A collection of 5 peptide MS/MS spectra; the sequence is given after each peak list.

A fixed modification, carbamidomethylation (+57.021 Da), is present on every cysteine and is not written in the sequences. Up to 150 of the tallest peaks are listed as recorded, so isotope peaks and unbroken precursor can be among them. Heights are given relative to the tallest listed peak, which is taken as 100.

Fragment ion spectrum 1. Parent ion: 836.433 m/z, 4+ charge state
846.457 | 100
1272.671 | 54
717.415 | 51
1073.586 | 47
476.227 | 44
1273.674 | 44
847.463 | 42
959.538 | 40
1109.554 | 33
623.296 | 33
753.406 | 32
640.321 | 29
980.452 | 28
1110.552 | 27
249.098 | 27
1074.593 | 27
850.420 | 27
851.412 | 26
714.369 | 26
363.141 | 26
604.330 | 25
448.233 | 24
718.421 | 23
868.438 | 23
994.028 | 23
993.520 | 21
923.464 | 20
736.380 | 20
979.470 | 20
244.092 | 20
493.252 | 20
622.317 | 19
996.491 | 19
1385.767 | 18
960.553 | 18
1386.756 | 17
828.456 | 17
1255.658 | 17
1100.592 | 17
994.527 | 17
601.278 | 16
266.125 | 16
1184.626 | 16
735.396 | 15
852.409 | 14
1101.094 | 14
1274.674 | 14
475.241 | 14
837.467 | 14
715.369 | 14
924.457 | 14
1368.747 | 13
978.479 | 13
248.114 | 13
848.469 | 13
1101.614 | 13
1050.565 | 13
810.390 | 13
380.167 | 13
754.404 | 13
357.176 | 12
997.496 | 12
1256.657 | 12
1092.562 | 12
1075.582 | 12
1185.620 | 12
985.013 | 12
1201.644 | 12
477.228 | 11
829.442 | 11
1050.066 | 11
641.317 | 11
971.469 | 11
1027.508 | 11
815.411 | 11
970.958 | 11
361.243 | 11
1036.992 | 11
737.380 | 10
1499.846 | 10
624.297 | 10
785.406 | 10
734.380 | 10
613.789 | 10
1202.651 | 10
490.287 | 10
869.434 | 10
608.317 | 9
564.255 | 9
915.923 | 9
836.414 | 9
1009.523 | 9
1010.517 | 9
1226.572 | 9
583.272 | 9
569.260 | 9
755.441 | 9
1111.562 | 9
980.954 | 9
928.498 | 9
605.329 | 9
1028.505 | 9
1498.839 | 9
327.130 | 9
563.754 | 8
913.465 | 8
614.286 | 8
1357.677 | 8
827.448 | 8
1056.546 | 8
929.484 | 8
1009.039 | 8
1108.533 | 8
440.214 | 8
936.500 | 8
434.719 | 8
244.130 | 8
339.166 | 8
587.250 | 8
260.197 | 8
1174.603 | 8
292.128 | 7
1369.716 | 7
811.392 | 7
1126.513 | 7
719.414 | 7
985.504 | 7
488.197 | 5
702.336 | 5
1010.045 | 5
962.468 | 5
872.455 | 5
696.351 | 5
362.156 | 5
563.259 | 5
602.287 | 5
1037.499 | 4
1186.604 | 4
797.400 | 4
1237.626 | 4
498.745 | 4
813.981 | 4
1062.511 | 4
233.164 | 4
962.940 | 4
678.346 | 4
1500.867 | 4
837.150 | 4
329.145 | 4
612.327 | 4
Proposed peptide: QHNIFLDQM[Oxidation]TIDEDKLIAQNLELNETIK - 99%
Organism: Homo sapiens
Stretches of unproven order: Q1-H2, D12-D14, I27-K28
Marked peaks: [(244.092, "internal DQ"), (244.130, "internal DK"), (248.114, "b(2)-H2O"), (249.098, "b(2)-NH3"), (260.197, "y(2)"), (266.125, "b(2)"), (357.176, "internal LDQ"), (361.243, "y(3)"), (362.156, "b(3)-H2O"), (363.141, "b(3)-NH3"), (380.167, "b(3)"), (434.719, "b(7) 2+"), (475.241, "b(4)-H2O"), (476.227, "b(4)-NH3"), (477.228, "b(4)-NH3 isotope"), (488.197, "internal DEDK"), (490.287, "y(4)"), (493.252, "b(4)"), (498.745, "b(8) 2+"), (563.259, "b(9)-H2O 2+"), (563.754, "b(9)-NH3 2+"), (564.255, "b(9)-NH3 2+ isotope"), (604.330, "y(5)"), (605.329, "y(5) isotope"), (612.327, "a(5)"), (613.789, "b(10)-H2O 2+"), (614.286, "b(10)-H2O 2+ isotope"), (623.296, "b(5)-NH3"), (624.297, "b(5)-NH3 isotope"), (640.321, "b(5)"), (717.415, "y(6)"), (718.421, "y(6) isotope"), (735.396, "b(6)-H2O"), (736.380, "b(6)-NH3"), (737.380, "b(6)-NH3 isotope"), (753.406, "b(6)"), (754.404, "b(6) isotope"), (813.981, "y(14) 2+"), (846.457, "y(7)"), (847.463, "y(7) isotope"), (848.469, "y(7) 2nd isotope"), (850.420, "b(7)-H2O"), (851.412, "b(7)-NH3"), (852.409, "b(7)-NH3 isotope"), (868.438, "b(7)"), (869.434, "b(7) isotope"), (959.538, "y(8)"), (970.958, "b(16)-NH3 2+"), (978.479, "b(8)-H2O"), (979.470, "b(16) 2+"), (985.013, "y(17)-NH3 2+"), (993.520, "y(17) 2+"), (994.028, "y(17) 2+ isotope"), (994.527, "y(17) 2+ 2nd isotope"), (996.491, "b(8)"), (997.496, "b(8) isotope"), (1027.508, "b(17)-NH3 2+"), (1050.066, "y(18) 2+"), (1050.565, "y(18) 2+ isotope"), (1073.586, "y(9)"), (1074.593, "y(9) isotope"), (1100.592, "y(19) 2+"), (1101.094, "y(19) 2+ isotope"), (1184.626, "y(10)-NH3"), (1185.620, "y(10)-NH3 isotope"), (1201.644, "y(10)"), (1202.651, "y(10) isotope"), (1226.572, "b(10)-H2O"), (1255.658, "y(11)-NH3"), (1256.657, "y(11)-NH3 isotope"), (1272.671, "y(11)"), (1273.674, "y(11) isotope"), (1274.674, "y(11) 2nd isotope"), (1368.747, "y(12)-NH3"), (1385.767, "y(12)"), (1498.839, "y(13)"), (1499.846, "y(13) isotope")]

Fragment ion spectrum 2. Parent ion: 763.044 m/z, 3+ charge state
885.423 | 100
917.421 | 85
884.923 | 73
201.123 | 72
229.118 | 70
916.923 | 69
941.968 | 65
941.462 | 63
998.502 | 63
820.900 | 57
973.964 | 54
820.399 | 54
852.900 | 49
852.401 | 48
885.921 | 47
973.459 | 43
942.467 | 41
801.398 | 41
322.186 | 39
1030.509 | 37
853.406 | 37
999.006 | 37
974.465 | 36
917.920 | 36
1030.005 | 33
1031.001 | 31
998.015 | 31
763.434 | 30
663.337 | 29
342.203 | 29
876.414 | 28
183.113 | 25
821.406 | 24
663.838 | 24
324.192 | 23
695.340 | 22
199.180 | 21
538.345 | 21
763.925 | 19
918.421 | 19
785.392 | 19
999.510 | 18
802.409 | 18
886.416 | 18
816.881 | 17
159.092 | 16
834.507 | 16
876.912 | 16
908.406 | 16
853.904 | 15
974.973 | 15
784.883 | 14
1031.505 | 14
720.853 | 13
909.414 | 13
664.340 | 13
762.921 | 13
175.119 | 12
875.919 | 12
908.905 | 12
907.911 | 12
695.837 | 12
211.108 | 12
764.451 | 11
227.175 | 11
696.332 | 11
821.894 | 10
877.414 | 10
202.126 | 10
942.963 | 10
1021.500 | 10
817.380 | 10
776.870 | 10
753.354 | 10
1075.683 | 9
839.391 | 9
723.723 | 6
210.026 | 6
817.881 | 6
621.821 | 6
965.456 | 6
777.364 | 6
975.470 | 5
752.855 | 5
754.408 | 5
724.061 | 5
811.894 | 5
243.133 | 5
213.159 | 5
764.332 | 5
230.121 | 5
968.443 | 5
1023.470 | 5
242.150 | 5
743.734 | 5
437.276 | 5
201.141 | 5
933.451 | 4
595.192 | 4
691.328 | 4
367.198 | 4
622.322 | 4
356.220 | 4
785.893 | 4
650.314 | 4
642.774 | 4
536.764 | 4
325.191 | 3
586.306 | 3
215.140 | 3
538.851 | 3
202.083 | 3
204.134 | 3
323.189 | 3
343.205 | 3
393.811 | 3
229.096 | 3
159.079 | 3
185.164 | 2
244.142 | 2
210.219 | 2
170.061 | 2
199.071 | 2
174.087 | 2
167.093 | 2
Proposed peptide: EVLLEAQDM[Oxidation]AVRDHNVEFR - 99%
Organism: Homo sapiens
Stretches of unproven order: E1-V2, R12-D13, H14-E17
Marked peaks: [(175.119, "y(1)"), (185.164, "internal VL-CO"), (199.180, "internal LL-CO"), (201.123, "a(2)"), (202.126, "a(2) isotope"), (211.108, "b(2)-H2O"), (213.159, "internal VL"), (215.140, "internal LE-CO"), (227.175, "internal LL"), (229.118, "b(2)"), (230.121, "b(2) isotope"), (243.133, "internal LE"), (322.186, "y(2)"), (323.189, "y(2) isotope"), (324.192, "b(3)-H2O"), (342.203, "b(3)"), (343.205, "b(3) isotope"), (356.220, "internal LLE"), (437.276, "b(4)-H2O"), (536.764, "y(8) 2+"), (586.306, "y(9) 2+"), (621.821, "y(10) 2+"), (622.322, "y(10) 2+ isotope"), (663.337, "y(11)-CH4SO 2+"), (663.838, "y(11)-CH4SO 2+ isotope"), (664.340, "y(11)-CH4SO 2+ 2nd isotope"), (695.340, "y(11) 2+"), (695.837, "y(11) 2+ isotope"), (720.853, "y(12)-CH4SO 2+"), (752.855, "y(12) 2+"), (753.354, "y(12) 2+ isotope"), (784.883, "y(13)-CH4SO 2+"), (785.392, "y(13)-CH4SO 2+ isotope"), (785.893, "y(13)-CH4SO 2+ 2nd isotope"), (801.398, "y(6)"), (802.409, "y(6) isotope"), (816.881, "y(13) 2+"), (817.380, "y(13) 2+ isotope"), (817.881, "y(13) 2+ 2nd isotope"), (820.399, "y(14)-CH4SO 2+"), (820.900, "y(14)-CH4SO 2+ isotope"), (821.406, "y(14)-CH4SO 2+ 2nd isotope"), (852.401, "y(14) 2+"), (852.900, "y(14) 2+ isotope"), (853.406, "y(14) 2+ 2nd isotope"), (853.904, "y(14) 2+ 3rd isotope"), (884.923, "y(15)-CH4SO 2+"), (885.423, "y(15)-CH4SO 2+ isotope"), (885.921, "y(15)-CH4SO 2+ 2nd isotope"), (886.416, "y(15)-CH4SO 2+ 3rd isotope"), (907.911, "y(15)-H2O 2+"), (908.406, "y(15)-NH3 2+"), (908.905, "y(15)-NH3 2+ isotope"), (909.414, "y(15)-NH3 2+ 2nd isotope"), (916.923, "y(15) 2+"), (917.421, "y(15) 2+ isotope"), (917.920, "y(15) 2+ 2nd isotope"), (918.421, "y(15) 2+ 3rd isotope"), (941.462, "y(16)-CH4SO 2+"), (941.968, "y(16)-CH4SO 2+ isotope"), (942.467, "y(16)-CH4SO 2+ 2nd isotope"), (942.963, "y(16)-CH4SO 2+ 3rd isotope"), (973.459, "y(16) 2+"), (973.964, "y(16) 2+ isotope"), (974.465, "y(16) 2+ 2nd isotope"), (974.973, "y(16) 2+ 3rd isotope"), (1021.500, "y(17)-NH3 2+"), (1030.005, "y(17) 2+"), (1030.509, "y(17) 2+ isotope")]

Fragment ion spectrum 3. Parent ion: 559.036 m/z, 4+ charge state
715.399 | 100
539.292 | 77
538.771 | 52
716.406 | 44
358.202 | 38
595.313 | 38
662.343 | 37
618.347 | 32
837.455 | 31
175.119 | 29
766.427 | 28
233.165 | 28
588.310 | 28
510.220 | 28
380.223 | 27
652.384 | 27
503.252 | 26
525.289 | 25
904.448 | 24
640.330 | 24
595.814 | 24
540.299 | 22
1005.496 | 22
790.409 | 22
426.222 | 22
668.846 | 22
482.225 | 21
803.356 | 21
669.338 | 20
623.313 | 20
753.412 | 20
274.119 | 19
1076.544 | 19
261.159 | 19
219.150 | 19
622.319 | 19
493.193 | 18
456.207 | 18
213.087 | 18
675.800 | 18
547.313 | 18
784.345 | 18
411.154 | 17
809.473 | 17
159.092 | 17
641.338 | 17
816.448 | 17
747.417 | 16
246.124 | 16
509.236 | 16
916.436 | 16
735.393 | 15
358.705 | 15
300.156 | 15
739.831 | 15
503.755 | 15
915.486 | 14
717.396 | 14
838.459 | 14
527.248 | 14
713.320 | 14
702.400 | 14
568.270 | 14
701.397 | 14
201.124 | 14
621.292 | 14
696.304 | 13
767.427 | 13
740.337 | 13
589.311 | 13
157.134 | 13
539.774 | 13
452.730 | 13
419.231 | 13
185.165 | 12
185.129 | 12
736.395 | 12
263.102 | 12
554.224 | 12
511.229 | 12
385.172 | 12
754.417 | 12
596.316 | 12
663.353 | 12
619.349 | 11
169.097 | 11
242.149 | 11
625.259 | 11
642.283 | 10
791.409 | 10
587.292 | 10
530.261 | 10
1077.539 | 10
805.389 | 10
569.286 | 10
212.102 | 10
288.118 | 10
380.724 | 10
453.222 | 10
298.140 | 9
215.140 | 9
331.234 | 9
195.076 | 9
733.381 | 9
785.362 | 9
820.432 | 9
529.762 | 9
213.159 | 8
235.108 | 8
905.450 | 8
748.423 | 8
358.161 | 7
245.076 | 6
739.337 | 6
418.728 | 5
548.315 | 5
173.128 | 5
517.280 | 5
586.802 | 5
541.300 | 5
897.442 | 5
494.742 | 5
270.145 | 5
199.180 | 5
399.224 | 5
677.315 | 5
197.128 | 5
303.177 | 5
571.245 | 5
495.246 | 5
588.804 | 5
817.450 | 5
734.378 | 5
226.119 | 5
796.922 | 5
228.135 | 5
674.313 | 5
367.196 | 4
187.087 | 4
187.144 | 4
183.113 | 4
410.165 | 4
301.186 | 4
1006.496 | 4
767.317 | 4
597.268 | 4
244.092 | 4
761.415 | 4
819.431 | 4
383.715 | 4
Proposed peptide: AAGAGNEAAALFLATNGAHVNHR - 99%
Organism: Homo sapiens
Stretches of unproven order: A1-E7, A10-L11, N21-H22
Marked peaks: [(175.119, "y(1)"), (367.196, "y(6) 2+"), (426.222, "y(3)"), (452.730, "y(8) 2+"), (494.742, "y(9)-NH3 2+"), (495.246, "y(9)-NH3 2+ isotope"), (503.252, "y(9) 2+"), (503.755, "y(9) 2+ isotope"), (525.289, "y(4)"), (529.762, "y(10)-H2O 2+"), (530.261, "y(10)-NH3 2+"), (538.771, "y(10) 2+"), (554.224, "b(7)-NH3"), (571.245, "b(7)"), (586.802, "y(11)-NH3 2+"), (595.313, "y(11) 2+"), (595.814, "y(11) 2+ isotope"), (596.316, "y(11) 2+ 2nd isotope"), (625.259, "b(8)-NH3"), (642.283, "b(8)"), (662.343, "y(5)"), (668.846, "y(12) 2+"), (713.320, "b(9)"), (733.381, "y(6)"), (734.378, "y(6) isotope"), (790.409, "y(7)"), (791.409, "y(7) isotope"), (897.442, "b(11)"), (904.448, "y(8)"), (905.450, "y(8) isotope"), (1005.496, "y(9)"), (1006.496, "y(9) isotope")]

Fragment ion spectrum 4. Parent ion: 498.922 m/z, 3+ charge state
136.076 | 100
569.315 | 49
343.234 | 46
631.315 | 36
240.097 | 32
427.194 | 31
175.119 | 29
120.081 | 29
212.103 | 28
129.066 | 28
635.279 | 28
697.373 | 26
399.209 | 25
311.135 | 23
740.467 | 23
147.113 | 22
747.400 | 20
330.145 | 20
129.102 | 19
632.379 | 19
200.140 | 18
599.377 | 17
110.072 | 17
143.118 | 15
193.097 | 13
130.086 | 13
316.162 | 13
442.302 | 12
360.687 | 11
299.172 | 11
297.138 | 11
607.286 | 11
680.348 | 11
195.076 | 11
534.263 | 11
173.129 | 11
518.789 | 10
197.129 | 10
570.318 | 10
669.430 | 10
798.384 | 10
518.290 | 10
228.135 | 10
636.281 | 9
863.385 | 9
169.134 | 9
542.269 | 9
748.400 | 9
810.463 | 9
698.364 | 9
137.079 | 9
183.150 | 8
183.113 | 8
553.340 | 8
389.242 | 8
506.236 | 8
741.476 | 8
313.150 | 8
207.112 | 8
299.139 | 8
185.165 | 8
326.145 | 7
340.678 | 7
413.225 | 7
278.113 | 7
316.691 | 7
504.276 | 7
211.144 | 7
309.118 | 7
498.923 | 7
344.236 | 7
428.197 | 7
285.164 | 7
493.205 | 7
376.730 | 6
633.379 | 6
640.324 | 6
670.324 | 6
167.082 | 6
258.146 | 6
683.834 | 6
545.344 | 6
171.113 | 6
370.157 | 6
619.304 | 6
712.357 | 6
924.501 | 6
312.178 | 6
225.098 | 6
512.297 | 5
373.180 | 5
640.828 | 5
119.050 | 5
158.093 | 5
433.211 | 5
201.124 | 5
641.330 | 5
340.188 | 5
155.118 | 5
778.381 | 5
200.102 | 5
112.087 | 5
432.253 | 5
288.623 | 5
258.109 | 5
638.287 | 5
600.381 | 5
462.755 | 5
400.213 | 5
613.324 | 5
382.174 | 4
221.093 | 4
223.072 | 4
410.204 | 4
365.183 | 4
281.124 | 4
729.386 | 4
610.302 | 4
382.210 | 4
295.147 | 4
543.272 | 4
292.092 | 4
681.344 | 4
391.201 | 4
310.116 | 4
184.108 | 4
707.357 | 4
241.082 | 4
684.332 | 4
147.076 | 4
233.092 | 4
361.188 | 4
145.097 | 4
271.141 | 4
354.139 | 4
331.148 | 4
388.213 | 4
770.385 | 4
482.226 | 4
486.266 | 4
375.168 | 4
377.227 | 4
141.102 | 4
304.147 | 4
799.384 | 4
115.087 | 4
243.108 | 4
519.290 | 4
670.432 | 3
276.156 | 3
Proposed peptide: AYRDELDSLREK - 99%
Organism: Homo sapiens
Stretches of unproven order: Y2-D4
Marked peaks: [(112.087, "immonium R-NH3"), (129.102, "y(1)-H2O"), (130.086, "y(1)-NH3"), (136.076, "immonium Y"), (137.079, "immonium Y isotope"), (147.113, "y(1)"), (207.112, "a(2)"), (258.146, "y(2)-H2O"), (276.156, "y(2)"), (316.691, "y(5) 2+"), (432.253, "y(3)"), (486.266, "y(8)-H2O 2+"), (498.923, "precursor 3+"), (506.236, "b(4)"), (545.344, "y(4)"), (607.286, "a(5)"), (610.302, "b(10) 2+"), (632.379, "y(5)"), (633.379, "y(5) isotope"), (635.279, "b(5)"), (636.281, "b(5) isotope"), (712.357, "y(11) 2+"), (729.386, "y(6)-H2O"), (747.400, "y(6)"), (748.400, "y(6) isotope"), (863.385, "b(7)")]

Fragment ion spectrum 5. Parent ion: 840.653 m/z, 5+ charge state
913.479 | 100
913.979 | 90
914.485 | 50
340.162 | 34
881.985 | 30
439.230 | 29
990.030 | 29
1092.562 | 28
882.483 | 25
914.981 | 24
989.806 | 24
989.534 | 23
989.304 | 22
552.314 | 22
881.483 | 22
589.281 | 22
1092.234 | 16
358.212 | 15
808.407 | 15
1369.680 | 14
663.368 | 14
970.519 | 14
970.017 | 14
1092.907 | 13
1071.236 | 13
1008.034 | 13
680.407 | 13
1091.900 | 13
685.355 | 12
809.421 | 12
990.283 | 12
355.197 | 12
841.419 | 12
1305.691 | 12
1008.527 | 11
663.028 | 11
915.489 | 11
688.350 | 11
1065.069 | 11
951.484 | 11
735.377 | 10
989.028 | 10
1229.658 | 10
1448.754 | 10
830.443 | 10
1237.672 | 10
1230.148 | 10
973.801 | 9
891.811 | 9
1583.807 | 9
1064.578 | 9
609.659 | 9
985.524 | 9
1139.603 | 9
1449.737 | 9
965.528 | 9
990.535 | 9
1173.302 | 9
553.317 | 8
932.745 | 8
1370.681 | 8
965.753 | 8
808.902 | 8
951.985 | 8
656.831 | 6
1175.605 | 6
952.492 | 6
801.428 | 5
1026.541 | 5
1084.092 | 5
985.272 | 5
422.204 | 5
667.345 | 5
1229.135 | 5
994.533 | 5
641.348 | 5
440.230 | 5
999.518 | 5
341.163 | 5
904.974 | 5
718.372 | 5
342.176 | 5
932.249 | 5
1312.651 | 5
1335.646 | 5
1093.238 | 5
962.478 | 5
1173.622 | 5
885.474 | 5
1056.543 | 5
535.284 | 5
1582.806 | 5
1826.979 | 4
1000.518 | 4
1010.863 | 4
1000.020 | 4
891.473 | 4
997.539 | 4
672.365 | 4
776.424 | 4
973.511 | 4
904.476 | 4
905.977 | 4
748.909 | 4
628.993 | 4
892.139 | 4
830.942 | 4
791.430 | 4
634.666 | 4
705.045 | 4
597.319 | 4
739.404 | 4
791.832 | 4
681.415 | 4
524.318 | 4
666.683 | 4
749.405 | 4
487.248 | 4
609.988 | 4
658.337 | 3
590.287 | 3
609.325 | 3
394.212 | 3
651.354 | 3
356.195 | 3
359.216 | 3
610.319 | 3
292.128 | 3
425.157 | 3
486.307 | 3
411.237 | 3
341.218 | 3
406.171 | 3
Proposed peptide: VFPNQVLKPFLEDSKYQNLLPLFVGHNM[Oxidation]LLVSEEPK - 90%
Organism: Homo sapiens
Stretches of unproven order: V1-V6, L7-K8, P9-D13, S14-K15, Y16-L19, P21-L22, F23-V24, N27-L29, S32-K36
Marked peaks: [(340.162, "internal PNQ"), (341.163, "internal PNQ isotope"), (341.218, "internal QVL"), (342.176, "internal NQV"), (355.197, "y(3)-H2O"), (358.212, "internal PFL"), (359.216, "internal PFL isotope"), (406.171, "internal YQN"), (439.230, "internal PNQV"), (440.230, "internal PNQV isotope"), (486.307, "internal LKPF"), (552.314, "internal PNQVL"), (553.317, "internal PNQVL isotope"), (589.281, "y(5)"), (590.287, "y(5) isotope"), (609.325, "y(16) 3+"), (656.831, "y(11) 2+"), (667.345, "b(6)-H2O"), (680.407, "internal PNQVLK"), (681.415, "internal PNQVLK isotope"), (685.355, "b(6)"), (688.350, "y(6)"), (801.428, "y(7)"), (808.407, "y(14) 2+"), (808.902, "y(14) 2+ isotope"), (881.483, "y(16)-CH4SO 2+"), (881.985, "y(16)-CH4SO 2+ isotope"), (882.483, "y(16)-CH4SO 2+ 2nd isotope"), (891.473, "y(23) 3+"), (891.811, "y(23) 3+ isotope"), (892.139, "y(23) 3+ 2nd isotope"), (904.476, "y(16)-H2O 2+"), (904.974, "y(16)-H2O 2+ isotope"), (913.479, "y(16) 2+"), (913.979, "y(16) 2+ isotope"), (914.485, "y(16) 2+ 2nd isotope"), (914.981, "y(16) 2+ 3rd isotope"), (970.017, "y(17) 2+"), (970.519, "y(17) 2+ isotope"), (1091.900, "y(28) 3+"), (1092.234, "y(28) 3+ isotope"), (1092.562, "y(28) 3+ 2nd isotope"), (1175.605, "y(10)"), (1229.135, "y(21) 2+"), (1312.651, "y(11)"), (1369.680, "y(12)"), (1370.681, "y(12) isotope"), (1449.737, "y(25)-H2O 2+")]

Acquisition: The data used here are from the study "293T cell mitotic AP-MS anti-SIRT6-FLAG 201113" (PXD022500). Taxonomy: Homo sapiens. Experimental condition: strain: HEK293T; material: cells; treatment: paclitaxel (mitotic arrest); time: mitosis; medium: DMEM with 10% fetal bovine serum; extract: anti-FLAG immunoprecipitation, in-gel digest. For digestion, trypsin was used. MS instrument: Q Exactive HF | fragmentation: HCD.